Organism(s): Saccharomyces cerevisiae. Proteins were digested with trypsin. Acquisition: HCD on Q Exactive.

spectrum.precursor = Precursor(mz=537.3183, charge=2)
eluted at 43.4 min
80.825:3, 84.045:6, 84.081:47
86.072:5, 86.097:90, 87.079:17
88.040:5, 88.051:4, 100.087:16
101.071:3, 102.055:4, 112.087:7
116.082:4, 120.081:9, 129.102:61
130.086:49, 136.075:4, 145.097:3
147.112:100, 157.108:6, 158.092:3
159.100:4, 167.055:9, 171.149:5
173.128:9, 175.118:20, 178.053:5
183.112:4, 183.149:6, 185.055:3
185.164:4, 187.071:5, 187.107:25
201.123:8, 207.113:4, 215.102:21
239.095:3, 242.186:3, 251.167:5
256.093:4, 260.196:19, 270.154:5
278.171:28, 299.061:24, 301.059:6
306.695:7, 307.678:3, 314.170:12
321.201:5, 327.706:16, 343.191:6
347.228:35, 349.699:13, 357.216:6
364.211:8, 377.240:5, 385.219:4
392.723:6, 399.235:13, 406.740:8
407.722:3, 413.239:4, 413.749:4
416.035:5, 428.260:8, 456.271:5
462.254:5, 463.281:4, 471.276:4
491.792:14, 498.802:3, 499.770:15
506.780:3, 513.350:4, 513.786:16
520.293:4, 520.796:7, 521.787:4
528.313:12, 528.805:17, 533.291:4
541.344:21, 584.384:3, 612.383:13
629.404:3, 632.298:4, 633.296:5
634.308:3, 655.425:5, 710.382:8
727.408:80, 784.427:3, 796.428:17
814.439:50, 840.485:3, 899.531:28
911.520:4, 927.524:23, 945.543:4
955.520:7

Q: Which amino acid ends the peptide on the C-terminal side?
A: Lysine [K].

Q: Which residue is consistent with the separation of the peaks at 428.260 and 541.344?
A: It works out to 113.084, which fits leucine or isoleucine (L/I) (residue mass 113.084).

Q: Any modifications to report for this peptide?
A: The answer is no.

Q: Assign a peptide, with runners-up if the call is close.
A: RVTALADSLK [confident]

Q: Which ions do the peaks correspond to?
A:
147.112	y1
86.097	imm(L/I)
727.408	b7
129.102	y1-H2O
814.439	b8
130.086	y1-NH3
84.081	imm(K-NH3)
347.228	y3
899.531	a9
927.524	b9
541.344	b5
260.196	y2
796.428	b8-H2O
528.805	parent-NH3++
612.383	b6
528.313	parent-H2O++
173.128	internal-VT-CO
710.382	b7-NH3
428.260	b4
201.123	internal-VT
364.211	b7++
112.087	imm(R-NH3)
306.695	b6++
187.071	internal-AD
462.254	y4
88.040	imm(D)
533.291	y5
183.112	internal-VT-H2O
513.350	a5
407.722	b8++
584.384	a6
242.186	y2-H2O

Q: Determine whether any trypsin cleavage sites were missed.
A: missed=1; after R1.